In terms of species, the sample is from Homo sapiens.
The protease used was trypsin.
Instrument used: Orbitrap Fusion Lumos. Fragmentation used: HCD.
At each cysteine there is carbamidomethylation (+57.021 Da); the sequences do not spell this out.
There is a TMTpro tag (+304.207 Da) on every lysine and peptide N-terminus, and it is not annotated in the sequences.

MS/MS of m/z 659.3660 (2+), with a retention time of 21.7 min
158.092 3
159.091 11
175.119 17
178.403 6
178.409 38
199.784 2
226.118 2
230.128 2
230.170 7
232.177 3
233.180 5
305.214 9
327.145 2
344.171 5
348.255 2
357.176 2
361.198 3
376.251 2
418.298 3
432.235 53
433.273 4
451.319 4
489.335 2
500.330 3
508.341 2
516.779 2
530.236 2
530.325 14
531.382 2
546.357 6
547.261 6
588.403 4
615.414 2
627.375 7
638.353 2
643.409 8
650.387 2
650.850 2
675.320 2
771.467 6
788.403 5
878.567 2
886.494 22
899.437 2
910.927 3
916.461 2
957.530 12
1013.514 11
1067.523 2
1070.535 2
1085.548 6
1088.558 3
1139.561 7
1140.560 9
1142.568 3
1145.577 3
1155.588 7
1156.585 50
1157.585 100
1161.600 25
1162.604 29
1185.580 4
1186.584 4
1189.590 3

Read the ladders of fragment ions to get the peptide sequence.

Precursor (2+) at m/z 659.3660: neutral mass 1316.717 Da.

y ions, from the C-terminus, starting at water plus a proton (19.018):
y1 175.119: +156.101 = R
y2 361.198: +186.079 = W
y3 432.235: +71.037 = A
y4 547.261: +115.026 = D
y5 675.320: +128.059 = Q
y6 788.403: +113.083 = L/I
y7 916.461: +128.058 = Q
From: last y ion; to: whole peptide (MH+); difference: 401.26 = P with the terminal +304.21

b-ion ladder, read starting at the N-terminus, from a single proton (1.007):
b2 530.325: +529.318 = a gap (could be P + Q, after taking off the terminal +304.21, in either order)
b3 643.409: +113.084 = L/I
b4 771.467: +128.058 = Q
b5 886.494: +115.027 = D
b6 957.530: +71.036 = A
Between the last b ion and the whole peptide (MH+ - H2O): 342.18 = a gap (could be R + W, in either order)

Record: peptide PQLQDAWR, matched; mass 1316.716 Da, calculated. The ladders do not distinguish L from I.

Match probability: 99%
Fragment annotation:
- y1-NH3, 158.092
- imm. W, 159.091
- y1, 175.119
- whole tag, 305.214
- y2-NH3, 344.171
- int(LQD), 357.176
- y2, 361.198
- y3, 432.235
- y4-NH3, 530.236
- b2, 530.325
- y4, 547.261
- a3, 615.414
- b3, 643.409
- precursor-NH3 2+, 650.850
- y5, 675.320
- b4, 771.467
- y6, 788.403
- b5, 886.494
- y7-NH3, 899.437
- y7, 916.461
- b6, 957.530